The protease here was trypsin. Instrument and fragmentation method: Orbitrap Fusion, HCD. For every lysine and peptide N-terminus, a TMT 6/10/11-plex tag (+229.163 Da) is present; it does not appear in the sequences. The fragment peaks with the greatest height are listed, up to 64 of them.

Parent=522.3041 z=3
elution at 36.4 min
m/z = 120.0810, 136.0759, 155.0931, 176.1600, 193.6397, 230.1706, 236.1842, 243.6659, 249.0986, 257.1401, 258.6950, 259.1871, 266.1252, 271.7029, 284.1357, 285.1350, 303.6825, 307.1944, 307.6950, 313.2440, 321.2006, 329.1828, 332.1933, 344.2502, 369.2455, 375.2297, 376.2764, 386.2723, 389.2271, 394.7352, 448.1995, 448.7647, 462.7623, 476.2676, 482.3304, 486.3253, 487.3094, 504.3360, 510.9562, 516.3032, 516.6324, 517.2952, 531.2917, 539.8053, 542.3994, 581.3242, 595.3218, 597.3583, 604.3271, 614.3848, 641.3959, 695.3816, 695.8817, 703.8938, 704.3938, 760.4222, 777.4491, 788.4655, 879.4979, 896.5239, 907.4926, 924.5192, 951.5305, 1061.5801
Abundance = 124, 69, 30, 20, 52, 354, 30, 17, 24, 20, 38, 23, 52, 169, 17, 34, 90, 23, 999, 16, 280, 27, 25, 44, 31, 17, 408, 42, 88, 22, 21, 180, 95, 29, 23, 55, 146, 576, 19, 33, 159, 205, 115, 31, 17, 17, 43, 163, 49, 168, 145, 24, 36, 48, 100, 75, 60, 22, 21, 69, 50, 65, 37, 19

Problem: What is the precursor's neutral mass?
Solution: Taking the proton mass 1.00728 off the m/z and then multiplying by 3 gives 1563.890 Da.

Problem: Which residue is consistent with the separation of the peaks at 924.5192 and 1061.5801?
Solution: The distance between the peaks is 137.0609, which fits the residue mass of histidine (H), 137.0589.

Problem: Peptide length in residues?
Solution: 8 residues.

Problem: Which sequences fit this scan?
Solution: RLDYFHQK [very strong, 99%]

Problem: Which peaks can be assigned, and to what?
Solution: 376.2764 y1; 504.3360 y2; 641.3959 y3; 321.2006 y3^2; 788.4655 y4; 394.7352 y4^2; 951.5305 y5; 476.2676 y5^2; 386.2723 b1; 193.6397 b1^2; 614.3848 b3; 307.6950 b3^2; 777.4491 b4; 389.2271 b4^2; 924.5192 b5; 462.7623 b5^2; 1061.5801 b6; 531.2917 b6^2; 595.3218 b7^2; 486.3253 y2-H2O; 487.3094 y2-NH3; 581.3242 y7-H2O^2; 482.3304 b2-NH3; 597.3583 b3-NH3; 760.4222 b4-NH3; 907.4926 b5-NH3; 896.5239 a5; 516.3032 prec-H2O^3; 516.6324 prec-NH3^3; 257.1401 internal FH-CO; 266.1252 internal HQ; 285.1350 internal FH; 448.1995 internal YFH; 120.0810 imm. F; 136.0759 imm. Y; 230.1706 whole tag

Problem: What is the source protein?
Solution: PDZ and LIM domain protein Zasp (Zasp52, A1ZA47), residues 1160 to 1167.

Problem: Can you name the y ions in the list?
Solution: y1, y2, y3, y4 and y5.

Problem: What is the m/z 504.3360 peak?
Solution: Ion: y2. m/z: 504.3360. Corresponds to the last 2 residues (QK), charge 1+.

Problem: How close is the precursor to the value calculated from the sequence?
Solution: Calculation gives m/z 522.3049, hence an error of -1.4 ppm.